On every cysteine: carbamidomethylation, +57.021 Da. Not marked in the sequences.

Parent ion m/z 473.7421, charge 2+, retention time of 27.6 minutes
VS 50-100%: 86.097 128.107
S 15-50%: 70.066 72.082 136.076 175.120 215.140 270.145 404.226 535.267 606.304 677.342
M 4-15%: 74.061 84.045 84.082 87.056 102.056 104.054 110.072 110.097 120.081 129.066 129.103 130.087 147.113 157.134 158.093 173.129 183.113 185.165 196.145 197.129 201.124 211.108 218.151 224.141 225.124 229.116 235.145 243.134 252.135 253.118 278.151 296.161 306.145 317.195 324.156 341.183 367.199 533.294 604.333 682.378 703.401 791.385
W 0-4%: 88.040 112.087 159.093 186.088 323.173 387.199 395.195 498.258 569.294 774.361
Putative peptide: [+42.0106]-LNAAMSAAR (0.60)
Measured neutral mass: 945.470 Da
Peak annotations:
* 175.12 = y1
* 317.20 = y3
* 404.23 = y4
* 535.27 = y5
* 606.30 = y6
* 677.34 = y7
* 791.39 = y8
* 270.15 = b2
* 341.18 = b3
* 158.09 = y1-NH3
* 387.20 = y4-NH3
* 774.36 = y8-NH3
* 252.14 = b2-H2O
* 253.12 = b2-NH3
* 323.17 = b3-H2O
* 324.16 = b3-NH3
* 395.20 = b4-NH3
* 128.11 = a1
* 186.09 = NA internal
* 86.10 = Imm-L/I
* 87.06 = Imm-N
* 104.05 = Imm-M
* 112.09 = Imm-R-NH3

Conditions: Organism: Fusarium graminearum. Sample details: extract: stress granule-enriched fraction. The proteins had been digested by trypsin. Data were collected on Q Exactive.